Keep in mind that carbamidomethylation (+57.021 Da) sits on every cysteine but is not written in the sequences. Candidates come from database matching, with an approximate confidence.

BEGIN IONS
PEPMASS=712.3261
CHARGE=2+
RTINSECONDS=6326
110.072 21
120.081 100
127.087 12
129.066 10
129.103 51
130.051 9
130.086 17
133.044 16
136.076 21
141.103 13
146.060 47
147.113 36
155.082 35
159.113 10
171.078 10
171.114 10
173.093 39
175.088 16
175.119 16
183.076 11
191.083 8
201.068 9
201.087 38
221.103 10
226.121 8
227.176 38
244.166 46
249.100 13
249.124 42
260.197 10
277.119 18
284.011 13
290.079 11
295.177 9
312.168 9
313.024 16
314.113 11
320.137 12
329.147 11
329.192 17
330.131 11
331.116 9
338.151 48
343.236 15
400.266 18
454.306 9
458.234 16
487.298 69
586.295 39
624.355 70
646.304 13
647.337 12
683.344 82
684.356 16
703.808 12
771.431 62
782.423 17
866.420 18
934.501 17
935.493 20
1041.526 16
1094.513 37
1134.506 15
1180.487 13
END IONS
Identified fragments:
147.113	y1+ +K
244.166	y2+ +P
400.266	y3+ +R
487.298	y4+ +S
624.355	y5+ +H
771.431	y6+ +F
934.501	y7+ +Y
1094.513	y8+ +C
201.087	b2+ +EA
330.131	b3+ +E
1180.487	b9+
129.103	y1-H2O+
130.086	y1-NH3+
183.076	b2-H2O+
173.093	a2+
703.808	parent-NH3++
290.079	EC internal
110.072	immonium H
120.081	immonium F
133.044	immonium C(cam)
136.076	immonium Y
Putative peptide: EAECYFHSRPK
Est. probability: 99%
Mods: only the fixed ones; Molecular formula: C62H90N18O19S; Monoisotopic mass: 1422.6350 Da; Species: Homo sapiens; Measured neutral mass: 1422.638 Da

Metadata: The sample was obtained from Homo sapiens. Experimental condition: strain: HEK293T; material: cells; method: Q Exactive, data-dependent MS/MS. How were the ions fragmented? By HCD.